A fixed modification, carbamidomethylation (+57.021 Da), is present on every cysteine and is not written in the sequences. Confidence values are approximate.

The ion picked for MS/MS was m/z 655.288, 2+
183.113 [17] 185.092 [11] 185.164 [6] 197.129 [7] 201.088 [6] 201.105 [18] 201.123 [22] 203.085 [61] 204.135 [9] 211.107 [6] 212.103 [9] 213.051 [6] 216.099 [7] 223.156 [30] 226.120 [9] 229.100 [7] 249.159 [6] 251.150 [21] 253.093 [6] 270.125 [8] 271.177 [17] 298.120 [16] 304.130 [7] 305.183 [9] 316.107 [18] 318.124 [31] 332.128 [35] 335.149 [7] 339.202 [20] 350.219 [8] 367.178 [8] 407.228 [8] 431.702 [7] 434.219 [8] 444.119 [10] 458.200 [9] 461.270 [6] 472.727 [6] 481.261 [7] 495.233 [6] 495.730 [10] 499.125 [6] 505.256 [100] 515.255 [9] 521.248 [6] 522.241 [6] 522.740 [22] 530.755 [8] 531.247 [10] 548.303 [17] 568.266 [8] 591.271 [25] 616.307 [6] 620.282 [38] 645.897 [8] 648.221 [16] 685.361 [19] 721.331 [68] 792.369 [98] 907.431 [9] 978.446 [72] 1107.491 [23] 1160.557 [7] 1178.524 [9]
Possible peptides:
1. MAEWATDAVCR | high
Modifications: only the fixed ones; Theoretical neutral mass: 1308.5591 Da; Matched intensity: 51%; Cleavage: one end was not made by the enzyme; Residues the ladder does not order: C10-R11
Fragment assignments: 505.256 y(4), 792.369 y(7), 978.446 y(8), 721.331 y(6), 203.085 b(2), 620.282 y(5), 332.128 b(3), 318.124 y(2)-NH3, 1107.491 y(9), 1178.524 y(10), 434.219 y(3), 335.149 y(2), 304.130 a(3), 201.088 int AE

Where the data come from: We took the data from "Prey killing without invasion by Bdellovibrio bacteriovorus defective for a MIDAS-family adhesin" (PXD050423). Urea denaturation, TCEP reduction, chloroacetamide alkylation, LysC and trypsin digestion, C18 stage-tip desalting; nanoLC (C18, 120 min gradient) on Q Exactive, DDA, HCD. Recorded for this sample: organism: Escherichia coli prey with Bdellovibrio bacteriovorus predator; strain: B. bacteriovorus HD100 Δbd0875 on E. coli S17-1; material: empty bdelloplasts enriched by Percoll gradient; genotype: predator deletion of bd0875 (MIDAS adhesin). Protease: trypsin. Run on Q Exactive, fragmented with HCD.